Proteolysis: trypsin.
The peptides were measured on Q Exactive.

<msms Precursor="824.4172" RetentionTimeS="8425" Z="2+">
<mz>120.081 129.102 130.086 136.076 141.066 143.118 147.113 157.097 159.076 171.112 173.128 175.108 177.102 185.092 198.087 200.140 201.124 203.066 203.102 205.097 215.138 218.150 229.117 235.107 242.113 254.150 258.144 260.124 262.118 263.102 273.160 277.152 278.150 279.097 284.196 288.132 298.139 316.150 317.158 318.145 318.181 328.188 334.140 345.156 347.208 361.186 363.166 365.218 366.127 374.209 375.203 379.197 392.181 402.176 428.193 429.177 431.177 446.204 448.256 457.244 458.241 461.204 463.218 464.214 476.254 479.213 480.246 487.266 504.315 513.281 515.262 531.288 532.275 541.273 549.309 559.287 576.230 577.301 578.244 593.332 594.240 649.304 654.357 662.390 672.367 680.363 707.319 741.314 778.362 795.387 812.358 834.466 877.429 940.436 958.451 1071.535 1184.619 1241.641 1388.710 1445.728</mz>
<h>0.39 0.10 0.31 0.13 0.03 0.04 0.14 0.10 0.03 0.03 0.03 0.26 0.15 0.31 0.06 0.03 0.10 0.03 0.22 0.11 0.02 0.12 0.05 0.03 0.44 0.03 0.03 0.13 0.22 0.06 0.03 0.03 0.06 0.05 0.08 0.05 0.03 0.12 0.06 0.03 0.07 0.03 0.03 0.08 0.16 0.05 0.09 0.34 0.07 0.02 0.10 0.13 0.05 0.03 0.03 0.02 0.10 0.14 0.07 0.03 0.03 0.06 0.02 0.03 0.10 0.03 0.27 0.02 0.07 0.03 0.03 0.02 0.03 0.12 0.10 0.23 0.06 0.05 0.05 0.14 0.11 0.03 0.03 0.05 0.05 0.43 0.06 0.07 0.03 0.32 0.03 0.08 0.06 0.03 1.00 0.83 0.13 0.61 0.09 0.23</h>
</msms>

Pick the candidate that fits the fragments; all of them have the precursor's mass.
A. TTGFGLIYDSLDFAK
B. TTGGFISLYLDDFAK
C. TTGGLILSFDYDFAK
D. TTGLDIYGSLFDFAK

(A)

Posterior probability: 99%
Labelled peaks: 120.081 imm F | 129.102 y1-H2O | 130.086 y1-NH3 | 136.076 imm Y | 141.066 int TG-H2O | 143.118 int GL-CO | 147.113 y1 | 159.076 int TG | 171.112 int GL | 175.108 a2 | 177.102 int GF-CO | 185.092 b2-H2O | 200.140 y2-H2O | 201.124 y2-NH3 | 203.066 int DS | 203.102 b2 | 205.097 int GF | 218.150 y2 | 229.117 int LD | 235.107 int DF-CO | 242.113 b3-H2O | 260.124 b3 | 262.118 int GFG | 263.102 int DF | 277.152 int IY | 279.097 int YD | 284.196 int GLI | 298.139 int DSL-H2O | 316.150 int DSL | 318.181 int FGL | 334.140 int DFA | 347.208 y3-H2O | 363.166 int TGFG | 365.218 y3 | 366.127 int YDS | 375.203 int GFGL | 392.181 int IYD | 431.177 int DSLD | 446.204 b5-H2O | 463.218 y4-NH3 | 464.214 b5 | 479.213 int IYDS | 480.246 y4 | 559.287 b6-H2O | 577.301 b6 | 593.332 y5 | 672.367 b7-H2O | 680.363 y6 | 778.362 y7-NH3 | 795.387 y7 | 940.436 y8-H2O | 958.451 y8 | 1071.535 y9 | 1184.619 y10 | 1241.641 y11 | 1388.710 y12 | 1445.728 y13